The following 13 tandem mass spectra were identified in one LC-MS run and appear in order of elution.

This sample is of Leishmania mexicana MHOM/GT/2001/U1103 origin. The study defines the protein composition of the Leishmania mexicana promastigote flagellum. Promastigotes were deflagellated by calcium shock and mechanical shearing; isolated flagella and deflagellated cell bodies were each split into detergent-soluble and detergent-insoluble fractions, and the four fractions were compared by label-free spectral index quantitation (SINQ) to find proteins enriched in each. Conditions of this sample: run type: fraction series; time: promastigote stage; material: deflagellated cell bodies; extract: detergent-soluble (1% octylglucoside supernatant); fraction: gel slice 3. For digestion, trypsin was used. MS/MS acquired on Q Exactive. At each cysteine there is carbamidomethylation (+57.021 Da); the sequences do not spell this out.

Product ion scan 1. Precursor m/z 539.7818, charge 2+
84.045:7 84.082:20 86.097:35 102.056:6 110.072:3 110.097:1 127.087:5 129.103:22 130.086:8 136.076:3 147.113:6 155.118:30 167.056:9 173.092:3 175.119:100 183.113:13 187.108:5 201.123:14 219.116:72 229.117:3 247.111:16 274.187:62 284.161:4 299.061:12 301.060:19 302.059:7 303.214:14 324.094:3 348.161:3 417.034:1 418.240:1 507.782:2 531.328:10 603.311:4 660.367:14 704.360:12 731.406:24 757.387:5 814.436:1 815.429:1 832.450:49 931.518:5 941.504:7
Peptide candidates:
- M[Oxidation]VTAELDRK - confident, 99%
Molecular formula: C44H79N13O16S | Backbone bonds with an ion: 8 of 8 | Precursor neutral mass: 1077.549 Da | Order not shown by the fragments: none
Peak annotations: 219.116 (a2), 832.450 (y7), 86.097 (Imm-L/I), 731.406 (y6), 129.103 (y1-H2O), 84.082 (Imm-K-NH3), 247.111 (b2), 660.367 (y5), 201.123 (internal-VT), 303.214 (y2), 183.113 (b2-CH4SO), 531.328 (y4), 130.086 (y1-NH3), 84.045 (Imm-E-H2O), 147.113 (y1), 102.056 (Imm-E), 931.518 (y8), 284.161 (b3-CH4SO), 348.161 (b3), 173.092 (internal-TA), 229.117 (internal-LD), 507.782 (precursor-CH4SO 2+), 815.429 (y7-NH3), 814.436 (y7-H2O), 418.240 (y3)

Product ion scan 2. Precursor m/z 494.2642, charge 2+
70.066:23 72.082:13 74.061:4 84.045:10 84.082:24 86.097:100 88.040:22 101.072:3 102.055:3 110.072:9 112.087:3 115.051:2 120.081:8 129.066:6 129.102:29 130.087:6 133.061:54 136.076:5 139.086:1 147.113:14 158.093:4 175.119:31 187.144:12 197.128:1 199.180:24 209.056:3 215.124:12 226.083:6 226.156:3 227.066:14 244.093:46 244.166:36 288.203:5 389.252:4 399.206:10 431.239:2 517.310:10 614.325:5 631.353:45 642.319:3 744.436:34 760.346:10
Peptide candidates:
- DQINQTLR - confident, 99%
Molecular formula: C40H70N14O15 | Backbone bonds with an ion: 6 of 7 | Precursor neutral mass: 986.514 Da | Order not shown by the fragments: D1-Q2
Peak annotations: 86.097 (Imm-L/I), 244.093 (b2), 631.353 (y5), 744.436 (y6), 175.119 (y1), 88.040 (a1), 227.066 (b2-NH3), 517.310 (y4), 84.045 (Imm-Q-NH3), 226.083 (b2-H2O), 288.203 (y2), 614.325 (y5-NH3), 74.061 (Imm-T), 389.252 (y3), 158.093 (y1-NH3), 101.072 (Imm-Q), 112.087 (Imm-R-NH3)

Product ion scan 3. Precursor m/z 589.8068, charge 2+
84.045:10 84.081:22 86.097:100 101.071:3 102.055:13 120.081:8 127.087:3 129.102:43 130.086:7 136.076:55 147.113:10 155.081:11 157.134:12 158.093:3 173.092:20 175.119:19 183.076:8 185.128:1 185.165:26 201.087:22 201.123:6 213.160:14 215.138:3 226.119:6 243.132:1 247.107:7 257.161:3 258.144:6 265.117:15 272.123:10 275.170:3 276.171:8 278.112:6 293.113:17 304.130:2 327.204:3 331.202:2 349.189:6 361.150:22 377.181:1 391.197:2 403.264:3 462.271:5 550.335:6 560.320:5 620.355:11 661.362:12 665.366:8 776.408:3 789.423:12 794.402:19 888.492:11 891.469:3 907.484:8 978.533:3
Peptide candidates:
- EAALEDFKQK - confident, 99%
Molecular formula: C52H83N13O18 | Backbone bonds with an ion: 8 of 9 | Precursor neutral mass: 1177.599 Da | Order not shown by the fragments: E1-A2
Peak annotations: 86.097 (Imm-L/I), 129.102 (y1-H2O), 201.087 (b2), 84.081 (Imm-K-NH3), 173.092 (a2), 794.402 (y6), 102.055 (a1), 84.045 (Imm-E-H2O), 272.123 (b3), 147.113 (y1), 907.484 (y7), 183.076 (b2-H2O), 665.366 (y5), 120.081 (Imm-F), 130.086 (y1-NH3), 550.335 (y4), 258.144 (y2-NH3), 101.071 (Imm-Q), 257.161 (y2-H2O), 978.533 (y8), 275.170 (y2), 403.264 (y3), 391.197 (internal-DFK)

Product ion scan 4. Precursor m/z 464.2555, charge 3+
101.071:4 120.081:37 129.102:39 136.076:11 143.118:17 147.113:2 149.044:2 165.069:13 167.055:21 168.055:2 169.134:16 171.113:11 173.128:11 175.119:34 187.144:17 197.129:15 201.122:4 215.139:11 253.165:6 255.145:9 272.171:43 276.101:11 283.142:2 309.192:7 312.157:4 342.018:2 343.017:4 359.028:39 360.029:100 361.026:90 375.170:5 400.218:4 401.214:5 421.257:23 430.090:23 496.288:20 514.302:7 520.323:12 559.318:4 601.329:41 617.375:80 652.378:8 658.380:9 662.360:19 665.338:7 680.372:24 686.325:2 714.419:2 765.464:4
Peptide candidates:
- M[Oxidation]QVGDKVPVFVR - confident, 99%
Molecular formula: C62H103N17O17S | Backbone bonds with an ion: 6 of 11 | Precursor neutral mass: 1389.745 Da | Order not shown by the fragments: M1-Q2, G4-V7, F10-V11
Peak annotations: 617.375 (y5), 120.081 (Imm-F), 175.119 (y1), 421.257 (y3), 520.323 (y4), 276.101 (b2), 309.192 (y5 2+), 375.170 (b3), 101.071 (Imm-Q), 400.218 (internal-VGDK)

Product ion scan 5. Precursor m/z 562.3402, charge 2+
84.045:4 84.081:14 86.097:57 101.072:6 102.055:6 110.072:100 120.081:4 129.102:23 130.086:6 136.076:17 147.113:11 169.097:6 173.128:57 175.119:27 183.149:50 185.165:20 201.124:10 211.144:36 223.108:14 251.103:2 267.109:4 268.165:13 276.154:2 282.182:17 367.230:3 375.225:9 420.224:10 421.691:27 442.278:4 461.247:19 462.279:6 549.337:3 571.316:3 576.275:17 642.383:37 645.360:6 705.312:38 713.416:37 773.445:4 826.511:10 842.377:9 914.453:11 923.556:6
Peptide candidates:
- TVPLAPAVVEK - confident, 99%
Molecular formula: C52H90N12O15 | Backbone bonds with an ion: 7 of 10 | Precursor neutral mass: 1122.666 Da | Order not shown by the fragments: T1-V2, P6-V8
Peak annotations: 86.097 (Imm-L/I), 173.128 (a2), 713.416 (y7), 642.383 (y6), 129.102 (y1-H2O), 282.182 (internal-PLA), 84.081 (Imm-K-NH3), 268.165 (internal-PAV), 147.113 (y1), 201.124 (b2), 826.511 (y8), 375.225 (y3), 462.279 (y9 2+), 102.055 (Imm-E), 130.086 (y1-NH3), 923.556 (y9), 84.045 (Imm-E-H2O), 549.337 (internal-PLAPAV), 276.154 (y2)

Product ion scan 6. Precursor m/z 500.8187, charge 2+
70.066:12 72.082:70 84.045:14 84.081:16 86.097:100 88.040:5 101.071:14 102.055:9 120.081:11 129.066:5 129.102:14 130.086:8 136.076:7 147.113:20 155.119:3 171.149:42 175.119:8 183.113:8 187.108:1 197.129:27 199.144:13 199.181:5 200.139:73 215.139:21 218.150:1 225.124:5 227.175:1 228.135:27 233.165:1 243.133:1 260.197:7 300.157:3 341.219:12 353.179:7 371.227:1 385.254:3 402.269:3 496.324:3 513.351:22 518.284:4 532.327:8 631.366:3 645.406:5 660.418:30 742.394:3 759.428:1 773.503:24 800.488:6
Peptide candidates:
- NLIFPIRK - probable, 95%
Molecular formula: C48H81N13O10 | Backbone bonds with an ion: 4 of 7 | Precursor neutral mass: 999.623 Da | Order not shown by the fragments: N1-L2, P5-R7
Peak annotations: 86.097 (Imm-L/I), 200.139 (a2), 660.418 (y5), 228.135 (b2), 773.503 (y6), 513.351 (y4), 147.113 (y1), 84.081 (Imm-K-NH3), 129.102 (y1-H2O), 70.066 (Imm-P), 341.219 (b3), 120.081 (Imm-F), 130.086 (y1-NH3), 199.181 (internal-LI-CO), 496.324 (y4-NH3), 227.175 (internal-LI)

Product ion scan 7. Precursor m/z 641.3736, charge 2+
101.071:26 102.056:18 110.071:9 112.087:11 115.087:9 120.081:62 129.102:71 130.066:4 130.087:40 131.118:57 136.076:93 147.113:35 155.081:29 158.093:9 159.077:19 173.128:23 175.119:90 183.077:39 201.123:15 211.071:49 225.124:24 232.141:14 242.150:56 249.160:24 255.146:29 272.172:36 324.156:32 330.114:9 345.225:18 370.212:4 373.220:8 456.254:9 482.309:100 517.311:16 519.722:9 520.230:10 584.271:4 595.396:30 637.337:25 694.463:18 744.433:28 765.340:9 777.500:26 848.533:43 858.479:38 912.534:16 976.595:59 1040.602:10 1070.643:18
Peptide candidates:
- IQQAM[Oxidation]VLPLPR - confident, 99%
Molecular formula: C57H100N16O15S | Backbone bonds with an ion: 7 of 10 | Precursor neutral mass: 1280.733 Da | Order not shown by the fragments: I1-Q2, A4-M5, P8-L9
Peak annotations: 482.309 (y4), 175.119 (y1), 976.595 (y9-CH4SO), 242.150 (b2), 848.533 (y8-CH4SO), 272.172 (y2), 595.396 (y5), 255.146 (y2-NH3), 101.071 (Imm-Q), 777.500 (y7-CH4SO), 225.124 (b2-NH3), 694.463 (y6), 912.534 (y8), 112.087 (Imm-R-NH3), 1040.602 (y9), 158.093 (y1-NH3), 370.212 (b3)

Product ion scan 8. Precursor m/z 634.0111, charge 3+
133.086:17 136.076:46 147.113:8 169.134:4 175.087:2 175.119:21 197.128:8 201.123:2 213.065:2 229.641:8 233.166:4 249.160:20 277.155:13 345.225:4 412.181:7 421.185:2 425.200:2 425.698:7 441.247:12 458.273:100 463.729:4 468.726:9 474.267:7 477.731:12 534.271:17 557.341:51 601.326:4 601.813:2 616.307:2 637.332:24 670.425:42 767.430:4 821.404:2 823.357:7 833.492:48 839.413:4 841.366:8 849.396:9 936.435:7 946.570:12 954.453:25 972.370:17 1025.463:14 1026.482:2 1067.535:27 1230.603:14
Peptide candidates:
- KSEHEETLLYIVPVSR - probable, 90%
Molecular formula: C85H138N22O27 | Backbone bonds with an ion: 7 of 15 | Precursor neutral mass: 1899.011 Da | Order not shown by the fragments: K1-T7, P13-S15
Peak annotations: 458.273 (y4), 557.341 (y5), 833.492 (y7), 136.076 (Imm-Y), 670.425 (y6), 1067.535 (b9), 954.453 (b8), 175.119 (y1), 249.160 (internal-LY-CO), 534.271 (b9 2+), 1230.603 (b10), 277.155 (internal-LY), 477.731 (b8 2+), 441.247 (y4-NH3), 946.570 (y8), 468.726 (b8-H2O 2+), 841.366 (b7), 229.641 (y4 2+), 197.128 (internal-VP), 823.357 (b7-H2O), 412.181 (b7-H2O 2+), 936.435 (b8-H2O), 169.134 (internal-VP-CO), 421.185 (b7 2+)

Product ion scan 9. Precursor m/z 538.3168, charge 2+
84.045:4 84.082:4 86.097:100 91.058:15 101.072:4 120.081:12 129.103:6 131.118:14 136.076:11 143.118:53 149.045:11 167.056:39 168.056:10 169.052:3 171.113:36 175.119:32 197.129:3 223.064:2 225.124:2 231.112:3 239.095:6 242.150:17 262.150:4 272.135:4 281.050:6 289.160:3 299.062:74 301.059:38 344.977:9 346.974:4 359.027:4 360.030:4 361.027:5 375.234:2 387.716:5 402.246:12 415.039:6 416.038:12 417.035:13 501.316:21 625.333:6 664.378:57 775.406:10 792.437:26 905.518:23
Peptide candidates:
- AVLQYVLNR - confident, 99%
Molecular formula: C49H82N14O13 | Backbone bonds with an ion: 7 of 8 | Precursor neutral mass: 1074.619 Da | Order not shown by the fragments: A1-V2
Peak annotations: 86.097 (Imm-L/I), 664.378 (y5), 143.118 (a2), 171.113 (b2), 175.119 (y1), 792.437 (y6), 905.518 (y7), 501.316 (y4), 242.150 (internal-LQ), 402.246 (y3), 136.076 (Imm-Y), 775.406 (y6-NH3), 101.072 (Imm-Q), 84.045 (Imm-Q-NH3), 272.135 (y2-NH3), 289.160 (y2)

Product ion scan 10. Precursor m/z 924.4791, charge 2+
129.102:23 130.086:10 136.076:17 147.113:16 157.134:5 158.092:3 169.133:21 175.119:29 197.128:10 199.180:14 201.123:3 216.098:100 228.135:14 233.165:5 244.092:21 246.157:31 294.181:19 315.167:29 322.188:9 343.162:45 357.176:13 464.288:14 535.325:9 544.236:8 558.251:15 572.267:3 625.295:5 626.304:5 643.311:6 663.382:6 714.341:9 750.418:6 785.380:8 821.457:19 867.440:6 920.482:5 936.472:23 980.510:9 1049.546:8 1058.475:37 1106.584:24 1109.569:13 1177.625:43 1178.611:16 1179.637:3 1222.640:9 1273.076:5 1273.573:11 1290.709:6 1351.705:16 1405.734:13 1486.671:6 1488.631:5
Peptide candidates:
- SQVQDIAGIDASGAAAVFK - confident, 99%
Molecular formula: C80H130N22O28 | Backbone bonds with an ion: 14 of 18 | Precursor neutral mass: 1846.944 Da | Order not shown by the fragments: S1-Q2, G8-I9, G13-A14, A16-V17
Peak annotations: 216.098 (b2), 343.162 (internal-VQD), 1177.625 (y13), 315.167 (b3), 1106.584 (y12), 129.102 (y1-H2O), 936.472 (y10), 244.092 (internal-QD), 821.457 (y9), 294.181 (y2), 147.113 (y1), 558.251 (b5), 464.288 (y4), 228.135 (internal-QV), 1405.734 (y15), 357.176 (internal-QDI), 130.086 (y1-NH3), 535.325 (y5), 663.382 (y7), 1290.709 (y14), 750.418 (y8)

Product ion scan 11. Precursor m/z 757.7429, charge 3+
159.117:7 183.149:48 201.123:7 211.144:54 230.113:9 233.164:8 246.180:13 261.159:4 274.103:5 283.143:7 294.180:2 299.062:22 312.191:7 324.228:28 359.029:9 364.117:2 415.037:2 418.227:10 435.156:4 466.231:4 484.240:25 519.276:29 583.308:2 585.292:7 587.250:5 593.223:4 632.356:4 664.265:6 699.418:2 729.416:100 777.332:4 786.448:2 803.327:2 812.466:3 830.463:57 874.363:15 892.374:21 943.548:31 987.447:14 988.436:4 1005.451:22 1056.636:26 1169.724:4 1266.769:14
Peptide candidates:
- EVTQM[Oxidation]TDAIPLLITPLTGDVK - confident, 99%
Molecular formula: C100H171N23O34S | Backbone bonds with an ion: 11 of 20 | Precursor neutral mass: 2270.207 Da | Order not shown by the fragments: E1-A8, G18-D19, V20-K21
Peak annotations: 729.416 (y7), 830.463 (y8), 211.144 (internal-IP), 183.149 (internal-IP-CO), 943.548 (y9), 519.276 (y5), 324.228 (internal-IPL), 1056.636 (y10), 484.240 (internal-PLTGD), 1005.451 (b9), 892.374 (b8), 874.363 (b8-H2O), 1266.769 (y12), 987.447 (b9-H2O), 246.180 (y2), 418.227 (y4), 230.113 (internal-TQ), 201.123 (a2), 312.191 (internal-ITP), 274.103 (internal-TGD), 587.250 (b5-H2O), 1169.724 (y11), 435.156 (internal-M[Oxidation]TDA), 988.436 (b9-NH3), 632.356 (y6), 812.466 (y8-H2O), 364.117 (internal-M[Oxidation]TD), 294.180 (internal-ITP-H2O), 583.308 (internal-PLTGDV), 803.327 (b7-H2O)

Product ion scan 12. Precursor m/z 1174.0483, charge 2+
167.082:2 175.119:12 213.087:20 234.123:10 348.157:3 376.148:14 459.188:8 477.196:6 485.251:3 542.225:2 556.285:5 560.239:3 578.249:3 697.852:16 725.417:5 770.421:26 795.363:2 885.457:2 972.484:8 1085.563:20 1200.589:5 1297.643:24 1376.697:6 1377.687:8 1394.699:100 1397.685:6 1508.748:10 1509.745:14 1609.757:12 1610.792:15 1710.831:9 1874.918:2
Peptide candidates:
- NFPDYTTNPPDISDLTAFYR - confident, 99%
Molecular formula: C107H151N25O35 | Backbone bonds with an ion: 12 of 19 | Precursor neutral mass: 2346.082 Da | Order not shown by the fragments: N1-Y5, L15-T16, F18-Y19
Peak annotations: 1394.699 (y12), 770.421 (y6), 1297.643 (y11), 213.087 (internal-PD), 1085.563 (y9), 697.852 (y12 2+), 1509.745 (y13 isotope), 376.148 (internal-PDY), 175.119 (y1), 1508.748 (y13), 234.123 (a2), 1710.831 (y15), 972.484 (y8), 1377.687 (y12-NH3), 477.196 (internal-PDYT), 1376.697 (y12-H2O), 1200.589 (y10), 556.285 (y4), 485.251 (y3), 578.249 (internal-PDYTT), 885.457 (y7)

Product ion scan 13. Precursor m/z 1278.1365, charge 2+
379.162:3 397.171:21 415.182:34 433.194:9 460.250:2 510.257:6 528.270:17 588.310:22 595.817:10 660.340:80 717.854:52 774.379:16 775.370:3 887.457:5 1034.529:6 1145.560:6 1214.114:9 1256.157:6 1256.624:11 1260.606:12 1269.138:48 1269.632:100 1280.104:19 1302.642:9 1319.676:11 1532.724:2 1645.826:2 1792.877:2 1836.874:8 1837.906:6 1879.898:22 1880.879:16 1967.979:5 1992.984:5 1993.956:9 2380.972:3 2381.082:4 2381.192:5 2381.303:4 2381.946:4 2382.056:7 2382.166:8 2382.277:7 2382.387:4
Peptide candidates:
- ETTTIISFLDDERFIGEQGLDR - probable, 90%
Molecular formula: C111H175N29O40 | Backbone bonds with an ion: 10 of 21 | Precursor neutral mass: 2554.258 Da | Order not shown by the fragments: E1-T4, I5-L9, E12-R13, G16-E17, G19-D21
Peak annotations: 1269.632 (precursor-NH3 2+), 660.340 (y11 2+), 717.854 (y12 2+), 1269.138 (precursor-H2O 2+), 415.182 (b4-H2O), 1879.898 (y16-NH3), 588.310 (y5), 528.270 (b5-H2O), 774.379 (y7), 1319.676 (y11), 433.194 (b4), 1302.642 (y11-NH3), 1034.529 (y9), 887.457 (y8), 1967.979 (b17), 2381.192 (b21), 1992.984 (y17-NH3), 775.370 (y13 2+), 1792.877 (y15-NH3), 1532.724 (y13-NH3), 460.250 (y4)